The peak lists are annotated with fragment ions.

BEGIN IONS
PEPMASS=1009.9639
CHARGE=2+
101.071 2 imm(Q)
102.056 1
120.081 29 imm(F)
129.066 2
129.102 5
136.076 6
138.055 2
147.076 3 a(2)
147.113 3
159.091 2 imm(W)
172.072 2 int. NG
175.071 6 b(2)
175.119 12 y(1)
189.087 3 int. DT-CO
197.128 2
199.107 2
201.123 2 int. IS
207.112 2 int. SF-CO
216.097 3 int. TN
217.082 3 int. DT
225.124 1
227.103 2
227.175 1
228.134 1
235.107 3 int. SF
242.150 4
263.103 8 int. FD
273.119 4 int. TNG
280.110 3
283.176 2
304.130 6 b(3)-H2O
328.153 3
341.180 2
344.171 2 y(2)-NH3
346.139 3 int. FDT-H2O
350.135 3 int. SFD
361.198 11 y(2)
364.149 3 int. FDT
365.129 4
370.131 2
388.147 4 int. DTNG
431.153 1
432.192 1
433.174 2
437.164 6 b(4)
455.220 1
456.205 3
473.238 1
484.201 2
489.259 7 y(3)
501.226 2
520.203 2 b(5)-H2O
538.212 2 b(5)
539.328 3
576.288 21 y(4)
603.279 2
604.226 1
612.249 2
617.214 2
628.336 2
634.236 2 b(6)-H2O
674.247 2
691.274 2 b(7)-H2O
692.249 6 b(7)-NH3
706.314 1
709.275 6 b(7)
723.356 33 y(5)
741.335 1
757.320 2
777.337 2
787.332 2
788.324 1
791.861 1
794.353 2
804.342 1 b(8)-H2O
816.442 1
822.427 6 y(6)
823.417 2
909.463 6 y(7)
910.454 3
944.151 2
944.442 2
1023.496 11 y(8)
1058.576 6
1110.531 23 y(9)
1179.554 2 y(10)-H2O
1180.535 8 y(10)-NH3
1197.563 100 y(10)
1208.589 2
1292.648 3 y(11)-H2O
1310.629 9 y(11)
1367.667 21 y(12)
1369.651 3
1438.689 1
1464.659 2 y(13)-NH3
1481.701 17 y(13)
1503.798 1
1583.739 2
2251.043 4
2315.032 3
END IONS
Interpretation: SSFDTNGISSNSVFSQWR (high)
Mods: none | Molecular formula: C87H127N25O31 | Precursor error: +0.1 ppm | Intensity explained: 78% | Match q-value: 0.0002 | Protein match: 5,6-dihydroxyindole-2-carboxylic acid oxidase (tyrp1b, Q6DGE4) | Residues: 260-277 | Observed mass: 2017.913 Da

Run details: organism=Danio rerio. Sample details: material: larval heads. enzyme=trypsin. Instrument used: Q Exactive. Where isotope peaks gave a fragment's charge, it was converted to its singly charged m/z.